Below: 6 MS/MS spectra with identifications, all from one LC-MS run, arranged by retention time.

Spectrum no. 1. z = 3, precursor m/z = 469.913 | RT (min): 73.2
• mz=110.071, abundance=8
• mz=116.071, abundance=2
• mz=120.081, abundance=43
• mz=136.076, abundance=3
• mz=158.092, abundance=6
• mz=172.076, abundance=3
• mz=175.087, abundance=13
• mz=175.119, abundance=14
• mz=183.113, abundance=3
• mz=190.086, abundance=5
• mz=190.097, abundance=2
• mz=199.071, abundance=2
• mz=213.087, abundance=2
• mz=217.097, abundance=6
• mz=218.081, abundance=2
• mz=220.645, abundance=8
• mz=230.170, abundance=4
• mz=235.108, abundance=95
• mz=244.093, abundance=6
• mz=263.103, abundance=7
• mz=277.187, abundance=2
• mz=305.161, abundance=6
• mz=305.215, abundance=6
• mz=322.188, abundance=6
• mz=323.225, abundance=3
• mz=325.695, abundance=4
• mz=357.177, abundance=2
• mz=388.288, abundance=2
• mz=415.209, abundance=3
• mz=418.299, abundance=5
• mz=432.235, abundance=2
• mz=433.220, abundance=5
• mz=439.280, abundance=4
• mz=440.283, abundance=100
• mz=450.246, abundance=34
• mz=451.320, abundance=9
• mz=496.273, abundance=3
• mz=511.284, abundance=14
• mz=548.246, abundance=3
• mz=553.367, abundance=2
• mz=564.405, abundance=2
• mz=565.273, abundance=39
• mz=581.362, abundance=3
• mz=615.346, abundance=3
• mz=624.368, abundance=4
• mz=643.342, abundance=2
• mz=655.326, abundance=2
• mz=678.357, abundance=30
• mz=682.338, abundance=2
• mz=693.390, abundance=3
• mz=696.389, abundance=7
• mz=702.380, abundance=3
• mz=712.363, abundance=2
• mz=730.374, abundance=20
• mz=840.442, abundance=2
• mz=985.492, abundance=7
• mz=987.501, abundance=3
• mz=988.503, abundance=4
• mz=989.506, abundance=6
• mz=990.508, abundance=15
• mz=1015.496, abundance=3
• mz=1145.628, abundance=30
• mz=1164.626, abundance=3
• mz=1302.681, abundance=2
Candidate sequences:
  (tmtpro)-DFYLDQFR (near certain, 99%)
Modifications: a TMTpro tag on the N-terminus; Elemental formula: C60[13C]7H95N13[15N]2O18; Precursor neutral mass: 1406.717 Da
Identified fragments:
175.119: y1 +R
322.188: y2 +F
450.246: y3 +Q
565.273: y4 +D
678.357: y5 +L
730.374: b3 +(tmtpro)-DFY
158.092: y1-NH3
305.161: y2-NH3
432.235: y3-H2O
433.220: y3-NH3
548.246: y4-NH3
712.363: b3-H2O
702.380: a3
357.177: internal LDQ
120.081: imm(F)
136.076: imm(Y)
305.215: cleaved tag

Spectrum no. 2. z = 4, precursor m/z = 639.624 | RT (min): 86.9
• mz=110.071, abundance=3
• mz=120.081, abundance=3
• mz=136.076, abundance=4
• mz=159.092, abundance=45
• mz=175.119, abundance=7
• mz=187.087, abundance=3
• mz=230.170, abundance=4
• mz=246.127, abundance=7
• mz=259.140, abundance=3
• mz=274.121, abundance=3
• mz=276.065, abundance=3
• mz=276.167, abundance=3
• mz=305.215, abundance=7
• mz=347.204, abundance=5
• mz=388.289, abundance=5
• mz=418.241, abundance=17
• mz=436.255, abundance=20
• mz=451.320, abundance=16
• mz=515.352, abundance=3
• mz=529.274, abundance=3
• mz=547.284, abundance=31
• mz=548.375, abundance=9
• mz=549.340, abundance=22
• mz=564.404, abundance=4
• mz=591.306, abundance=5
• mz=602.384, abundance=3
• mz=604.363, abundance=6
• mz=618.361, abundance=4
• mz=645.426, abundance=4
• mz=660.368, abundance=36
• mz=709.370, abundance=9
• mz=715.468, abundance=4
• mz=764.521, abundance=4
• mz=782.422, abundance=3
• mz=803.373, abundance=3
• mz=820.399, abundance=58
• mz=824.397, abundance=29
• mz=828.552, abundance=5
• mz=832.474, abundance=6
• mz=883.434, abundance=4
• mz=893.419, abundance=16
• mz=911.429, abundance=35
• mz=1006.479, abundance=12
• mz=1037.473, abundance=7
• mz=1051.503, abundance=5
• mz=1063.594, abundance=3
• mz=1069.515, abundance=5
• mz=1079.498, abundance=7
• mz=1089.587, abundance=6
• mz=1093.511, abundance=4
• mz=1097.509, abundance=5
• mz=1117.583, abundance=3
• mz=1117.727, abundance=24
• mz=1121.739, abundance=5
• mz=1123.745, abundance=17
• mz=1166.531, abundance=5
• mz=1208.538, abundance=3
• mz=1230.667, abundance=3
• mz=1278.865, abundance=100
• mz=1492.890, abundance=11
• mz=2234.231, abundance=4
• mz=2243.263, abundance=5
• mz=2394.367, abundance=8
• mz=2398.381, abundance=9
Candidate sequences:
  (tmtpro)-ALDIDLDK(tmtpro)PLADSEK(tmtpro) (very likely, 90%)
Modifications: a TMTpro tag on the N-terminus, a TMTpro tag on K8 and a TMTpro tag on K15; Elemental formula: C95[13C]21H194N20[15N]6O36; Precursor neutral mass: 2554.467 Da
Identified fragments:
451.320: y1 +K(tmtpro)
782.422: y4 +DSE
1063.594: y7 +PLA
604.363: b3 +(tmtpro)-ALD
832.474: b5 +ID
1492.890: b8 +LDK(tmtpro)
305.215: cleaved tag

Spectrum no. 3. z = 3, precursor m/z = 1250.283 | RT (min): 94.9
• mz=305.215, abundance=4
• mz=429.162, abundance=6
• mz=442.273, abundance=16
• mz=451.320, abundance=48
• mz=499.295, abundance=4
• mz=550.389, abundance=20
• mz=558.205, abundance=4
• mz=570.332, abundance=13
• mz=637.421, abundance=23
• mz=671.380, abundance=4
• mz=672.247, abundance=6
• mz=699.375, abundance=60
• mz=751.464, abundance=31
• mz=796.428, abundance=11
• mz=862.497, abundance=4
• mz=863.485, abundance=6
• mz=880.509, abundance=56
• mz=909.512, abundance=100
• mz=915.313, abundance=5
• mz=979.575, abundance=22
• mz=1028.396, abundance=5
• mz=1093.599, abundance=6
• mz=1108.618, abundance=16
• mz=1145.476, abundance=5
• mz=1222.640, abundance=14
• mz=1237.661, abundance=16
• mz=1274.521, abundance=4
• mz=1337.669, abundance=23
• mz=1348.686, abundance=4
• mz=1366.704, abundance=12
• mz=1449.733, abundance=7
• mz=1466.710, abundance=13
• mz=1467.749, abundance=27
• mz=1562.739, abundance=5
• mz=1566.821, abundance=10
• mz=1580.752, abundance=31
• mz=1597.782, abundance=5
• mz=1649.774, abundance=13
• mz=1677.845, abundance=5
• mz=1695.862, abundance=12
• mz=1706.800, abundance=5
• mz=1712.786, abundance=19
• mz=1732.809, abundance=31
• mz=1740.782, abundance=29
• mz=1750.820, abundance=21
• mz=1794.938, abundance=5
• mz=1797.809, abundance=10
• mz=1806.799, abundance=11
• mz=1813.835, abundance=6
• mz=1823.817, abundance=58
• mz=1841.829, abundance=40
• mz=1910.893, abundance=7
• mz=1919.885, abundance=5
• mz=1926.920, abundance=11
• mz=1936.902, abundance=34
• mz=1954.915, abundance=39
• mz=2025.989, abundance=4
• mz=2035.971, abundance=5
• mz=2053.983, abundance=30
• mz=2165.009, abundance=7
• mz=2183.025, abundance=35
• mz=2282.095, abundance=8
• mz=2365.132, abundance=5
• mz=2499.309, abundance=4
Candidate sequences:
  (tmtpro)-HGAEPLPSEDENC(cam)TLVEVTEEEVENSVK(tmtpro) (near certain, 99%)
Modifications: a TMTpro tag on the N-terminus, carbamidomethylation on C13 and a TMTpro tag on K28; Elemental formula: C146[13C]14H256N36[15N]4O60S; Precursor neutral mass: 3747.827 Da
Identified fragments:
451.320: y1 +K(tmtpro)
550.389: y2 +V
637.421: y3 +S
751.464: y4 +N
880.509: y5 +E
979.575: y6 +V
1108.618: y7 +E
1237.661: y8 +E
1366.704: y9 +E
1467.749: y10 +T
1566.821: y11 +V
1695.862: y12 +E
1794.938: y13 +V
442.273: b1 +(tmtpro)-H
499.295: b2 +G
570.332: b3 +A
699.375: b4 +E
796.428: b5 +P
909.512: b6 +L
1093.599: b8 +PS
1222.640: b9 +E
1337.669: b10 +D
1466.710: b11 +E
1580.752: b12 +N
1740.782: b13 +C(cam)
1841.829: b14 +T
1954.915: b15 +L
2053.983: b16 +V
2183.025: b17 +E
2282.095: b18 +V
1649.774: b27 2+
862.497: y5-H2O
863.485: y5-NH3
1348.686: y9-H2O
1449.733: y10-H2O
1677.845: y12-H2O
1562.739: b12-H2O
1823.817: b14-H2O
1936.902: b15-H2O
2035.971: b16-H2O
2165.009: b17-H2O
2365.132: b19-H2O
671.380: a4
1712.786: a13
1813.835: a14
1926.920: a15
2025.989: a16
429.162: internal PSED
558.205: internal PSEDE
672.247: internal PSEDEN
305.215: cleaved tag

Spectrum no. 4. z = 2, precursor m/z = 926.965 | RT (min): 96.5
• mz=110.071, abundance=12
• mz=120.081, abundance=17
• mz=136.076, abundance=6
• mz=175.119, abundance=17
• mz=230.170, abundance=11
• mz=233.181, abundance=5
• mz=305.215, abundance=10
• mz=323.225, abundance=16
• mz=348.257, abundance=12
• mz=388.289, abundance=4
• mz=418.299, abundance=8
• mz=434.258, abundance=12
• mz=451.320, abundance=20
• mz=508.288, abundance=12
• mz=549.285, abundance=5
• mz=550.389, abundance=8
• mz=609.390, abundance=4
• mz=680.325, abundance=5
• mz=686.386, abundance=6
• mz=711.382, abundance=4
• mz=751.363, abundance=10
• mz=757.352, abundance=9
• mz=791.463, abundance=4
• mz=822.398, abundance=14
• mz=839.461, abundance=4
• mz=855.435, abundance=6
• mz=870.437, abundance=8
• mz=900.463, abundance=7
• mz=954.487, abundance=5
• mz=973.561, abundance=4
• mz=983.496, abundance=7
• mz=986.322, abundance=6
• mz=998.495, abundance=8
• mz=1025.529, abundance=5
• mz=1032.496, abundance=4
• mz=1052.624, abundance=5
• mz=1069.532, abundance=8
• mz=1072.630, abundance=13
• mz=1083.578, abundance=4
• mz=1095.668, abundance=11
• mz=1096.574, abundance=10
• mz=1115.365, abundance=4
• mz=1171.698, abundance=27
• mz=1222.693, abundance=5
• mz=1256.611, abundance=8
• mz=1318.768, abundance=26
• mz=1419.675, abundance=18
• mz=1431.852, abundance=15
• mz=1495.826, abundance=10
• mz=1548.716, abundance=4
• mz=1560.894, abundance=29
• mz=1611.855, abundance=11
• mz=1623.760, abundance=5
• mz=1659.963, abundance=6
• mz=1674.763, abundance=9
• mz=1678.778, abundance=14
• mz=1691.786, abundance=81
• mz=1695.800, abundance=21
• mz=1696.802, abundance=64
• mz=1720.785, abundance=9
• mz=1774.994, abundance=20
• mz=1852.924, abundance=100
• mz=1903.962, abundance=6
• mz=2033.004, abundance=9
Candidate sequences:
  (tmtpro)-EYC(cam)IQAFESFVR (near certain, 99%)
Modifications: a TMTpro tag on the N-terminus and carbamidomethylation on C3; Elemental formula: C78[13C]7H126N18[15N]2O24S; Precursor neutral mass: 1851.915 Da
Identified fragments:
175.119: y1 +R
508.288: y4 +SFV
855.435: y7 +AFE
983.496: y8 +Q
1096.574: y9 +I
1256.611: y10 +C(cam)
1419.675: y11 +Y
434.258: b1 +(tmtpro)-E
757.352: b3 +YC(cam)
870.437: b4 +I
998.495: b5 +Q
1069.532: b6 +A
1852.924: parent
120.081: imm(F)
136.076: imm(Y)
305.215: cleaved tag

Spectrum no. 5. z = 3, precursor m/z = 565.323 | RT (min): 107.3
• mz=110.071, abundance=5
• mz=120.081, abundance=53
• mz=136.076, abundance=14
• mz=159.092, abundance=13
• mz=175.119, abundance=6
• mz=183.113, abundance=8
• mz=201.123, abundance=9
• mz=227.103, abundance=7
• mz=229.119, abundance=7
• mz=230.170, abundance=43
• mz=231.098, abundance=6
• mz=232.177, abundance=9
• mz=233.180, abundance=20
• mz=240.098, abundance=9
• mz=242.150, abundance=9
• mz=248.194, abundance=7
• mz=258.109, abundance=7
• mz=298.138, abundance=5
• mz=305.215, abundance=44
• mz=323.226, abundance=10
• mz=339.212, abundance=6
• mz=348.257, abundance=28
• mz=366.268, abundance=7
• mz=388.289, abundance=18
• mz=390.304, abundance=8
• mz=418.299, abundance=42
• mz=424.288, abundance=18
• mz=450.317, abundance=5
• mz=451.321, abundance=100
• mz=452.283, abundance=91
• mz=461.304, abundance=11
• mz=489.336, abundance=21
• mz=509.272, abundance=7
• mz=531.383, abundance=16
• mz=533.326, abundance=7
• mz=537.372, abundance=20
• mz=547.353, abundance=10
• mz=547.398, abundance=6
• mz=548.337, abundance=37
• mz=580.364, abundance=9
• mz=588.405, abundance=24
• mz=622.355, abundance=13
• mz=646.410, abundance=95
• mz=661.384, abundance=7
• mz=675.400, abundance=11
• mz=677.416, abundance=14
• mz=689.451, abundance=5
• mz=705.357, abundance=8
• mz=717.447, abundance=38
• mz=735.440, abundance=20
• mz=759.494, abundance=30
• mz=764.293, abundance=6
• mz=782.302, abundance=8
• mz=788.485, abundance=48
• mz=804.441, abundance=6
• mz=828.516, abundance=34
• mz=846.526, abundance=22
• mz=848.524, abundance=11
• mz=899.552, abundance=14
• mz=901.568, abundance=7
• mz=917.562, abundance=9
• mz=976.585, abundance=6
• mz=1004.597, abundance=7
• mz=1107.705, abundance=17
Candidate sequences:
  (tmtpro)-LLDISASSTEQIL (near certain, 99%)
Modifications: a TMTpro tag on the N-terminus; Elemental formula: C68[13C]7H129N15[15N]2O26; Precursor neutral mass: 1692.947 Da
Identified fragments:
418.299: b1 +(tmtpro)-L
531.383: b2 +L
646.410: b3 +D
759.494: b4 +I
846.526: b5 +S
917.562: b6 +A
1004.597: b7 +S
828.516: b5-H2O
899.552: b6-H2O
390.304: a1
305.215: cleaved tag

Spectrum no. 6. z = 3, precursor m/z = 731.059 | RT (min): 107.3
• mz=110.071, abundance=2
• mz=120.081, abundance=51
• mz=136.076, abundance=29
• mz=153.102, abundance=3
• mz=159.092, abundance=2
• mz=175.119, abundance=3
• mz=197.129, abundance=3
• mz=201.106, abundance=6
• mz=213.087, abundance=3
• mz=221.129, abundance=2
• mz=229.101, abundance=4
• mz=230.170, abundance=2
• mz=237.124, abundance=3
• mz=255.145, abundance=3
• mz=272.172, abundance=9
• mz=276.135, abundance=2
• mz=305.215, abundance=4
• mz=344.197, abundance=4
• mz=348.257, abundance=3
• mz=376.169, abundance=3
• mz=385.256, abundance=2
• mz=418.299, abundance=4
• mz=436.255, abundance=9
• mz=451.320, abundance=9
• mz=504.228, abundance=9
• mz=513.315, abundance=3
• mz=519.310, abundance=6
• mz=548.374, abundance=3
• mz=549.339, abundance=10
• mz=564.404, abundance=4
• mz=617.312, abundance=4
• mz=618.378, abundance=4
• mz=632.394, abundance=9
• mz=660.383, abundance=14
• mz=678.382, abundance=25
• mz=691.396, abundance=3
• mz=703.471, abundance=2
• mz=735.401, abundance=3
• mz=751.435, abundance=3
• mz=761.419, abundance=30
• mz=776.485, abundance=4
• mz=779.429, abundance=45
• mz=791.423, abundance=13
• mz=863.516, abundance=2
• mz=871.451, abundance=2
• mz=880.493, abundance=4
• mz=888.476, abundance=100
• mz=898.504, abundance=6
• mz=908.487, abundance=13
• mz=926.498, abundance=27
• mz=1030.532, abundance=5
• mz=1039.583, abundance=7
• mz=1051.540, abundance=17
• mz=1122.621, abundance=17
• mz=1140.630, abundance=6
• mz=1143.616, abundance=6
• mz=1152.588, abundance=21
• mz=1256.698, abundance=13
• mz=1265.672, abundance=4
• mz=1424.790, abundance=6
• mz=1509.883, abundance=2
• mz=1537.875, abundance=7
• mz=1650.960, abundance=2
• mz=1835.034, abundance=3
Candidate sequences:
  (tmtpro)-MLETFLTYPMFQIPR (near certain, 99%)
Modifications: a TMTpro tag on the N-terminus; Elemental formula: C97[13C]7H160N20[15N]2O25S2; Precursor neutral mass: 2190.155 Da
Identified fragments:
175.119: y1 +R
272.172: y2 +P
385.256: y3 +I
513.315: y4 +Q
660.383: y5 +F
791.423: y6 +M
888.476: y7 +P
1051.540: y8 +Y
1152.588: y9 +T
1265.672: y10 +L
436.255: b1 +(tmtpro)-M
549.339: b2 +L
678.382: b3 +E
779.429: b4 +T
926.498: b5 +F
1039.583: b6 +L
1140.630: b7 +T
255.145: y2-NH3
871.451: y7-NH3
761.419: b4-H2O
908.487: b5-H2O
1122.621: b7-H2O
751.435: a4
898.504: a5
201.106: internal PM-CO
229.101: internal PM
276.135: internal FQ
376.169: internal PMF
504.228: internal PMFQ
617.312: internal PMFQI
120.081: imm(F)
136.076: imm(Y)
305.215: cleaved tag

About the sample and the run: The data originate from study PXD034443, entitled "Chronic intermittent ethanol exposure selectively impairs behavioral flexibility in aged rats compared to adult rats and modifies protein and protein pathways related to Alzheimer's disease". The sample under study is from Rattus norvegicus. Conditions of this sample: material: hippocampus; time: young adult (8 weeks old at start); tmt mix: ethanol gavage and water gavage rats; fraction: 3. The peptides come from proteins digested with trypsin. The instrument used was Q Exactive HF.